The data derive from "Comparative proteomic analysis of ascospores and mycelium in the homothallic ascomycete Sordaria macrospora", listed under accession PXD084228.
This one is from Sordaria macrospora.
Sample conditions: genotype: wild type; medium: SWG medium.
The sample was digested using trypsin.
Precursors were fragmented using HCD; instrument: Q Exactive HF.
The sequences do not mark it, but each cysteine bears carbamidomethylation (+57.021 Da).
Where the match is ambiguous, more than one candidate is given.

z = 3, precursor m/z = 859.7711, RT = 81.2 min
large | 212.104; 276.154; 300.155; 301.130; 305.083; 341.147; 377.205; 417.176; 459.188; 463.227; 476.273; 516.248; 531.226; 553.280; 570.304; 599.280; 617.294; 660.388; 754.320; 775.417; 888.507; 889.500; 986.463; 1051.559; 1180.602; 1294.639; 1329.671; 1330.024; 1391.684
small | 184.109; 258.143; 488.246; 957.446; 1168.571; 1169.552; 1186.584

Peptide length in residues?
23 residues long.

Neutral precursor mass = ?
In daltons, 2576.291, from (m/z − 1.00728) × 3.

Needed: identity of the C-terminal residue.
Lysine, K.

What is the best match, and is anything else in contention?
1. IGVWNPGFDVTPNEYIDAIVTEK (very high)

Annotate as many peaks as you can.
mz,ion
417.176,PGFD internal
212.104,NP internal
377.205,y3+
888.507,y8+
1391.684,y12+
775.417,y7+
1051.559,y9+
476.273,y4+
660.388,y6+
1180.602,y10+
617.294,PNEYI internal
1294.639,y11+
570.304,b5+
276.154,y2+
301.130,WN internal
986.463,b9+
300.155,IDA internal
553.280,b5-NH3+
1186.584,b11+
258.143,y2-H2O+
184.109,NP-CO internal
1168.571,b11-H2O+
1169.552,b11-NH3+

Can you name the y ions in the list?
y2, y3, y4, y6, y7, y8, y9, y10, y11 and y12.

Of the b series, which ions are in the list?
b5, b9 and b11.

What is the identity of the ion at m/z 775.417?
m/z 775.417 is due to y7+, that is, the last 7 residues (DAIVTEK), charge 1+.